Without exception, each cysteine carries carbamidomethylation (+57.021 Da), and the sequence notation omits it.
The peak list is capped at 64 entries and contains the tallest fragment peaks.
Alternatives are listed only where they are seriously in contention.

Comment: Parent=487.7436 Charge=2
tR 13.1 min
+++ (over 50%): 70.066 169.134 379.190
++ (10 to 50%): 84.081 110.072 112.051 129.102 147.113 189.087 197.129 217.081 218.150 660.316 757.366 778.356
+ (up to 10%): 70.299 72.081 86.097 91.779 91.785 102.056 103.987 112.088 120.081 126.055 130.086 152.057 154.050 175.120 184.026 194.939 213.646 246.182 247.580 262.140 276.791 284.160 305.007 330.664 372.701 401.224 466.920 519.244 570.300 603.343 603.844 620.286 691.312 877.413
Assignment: PVSATGAEDK - 99%
Mods: none
Molecular formula: C40H67N11O17
Cleavages seen: 7 of 9
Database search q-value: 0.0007
Protein: Bifunctional glutamate/proline--tRNA ligase (Eprs1, Q8CGC7)
Taxon: Mus musculus
Residues whose order the peaks leave open: G6-E8
What each peak is: [(147.113, "y1 +K"), (262.140, "y2 +D"), (519.244, "y5 +GAE"), (620.286, "y6 +T"), (778.356, "y8 +SA"), (877.413, "y9 +V"), (197.129, "b2 +PV"), (284.160, "b3 +S"), (129.102, "y1-H2O"), (130.086, "y1-NH3"), (169.134, "a2"), (70.066, "imm. P"), (72.081, "imm. V"), (84.081, "imm. K-NH3"), (102.056, "imm. E")]

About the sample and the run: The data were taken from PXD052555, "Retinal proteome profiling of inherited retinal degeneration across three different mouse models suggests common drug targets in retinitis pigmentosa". Species sampled: Mus musculus. Sample details: material: retina; genotype: Pde6b rd10 homozygous; health: retinitis pigmentosa model; time: postnatal day 38; setting: dark rearing to postnatal day 28, then cyclic light rearing for 9 days; sex: male. The digestion used trypsin. These are HCD spectra acquired on Q Exactive.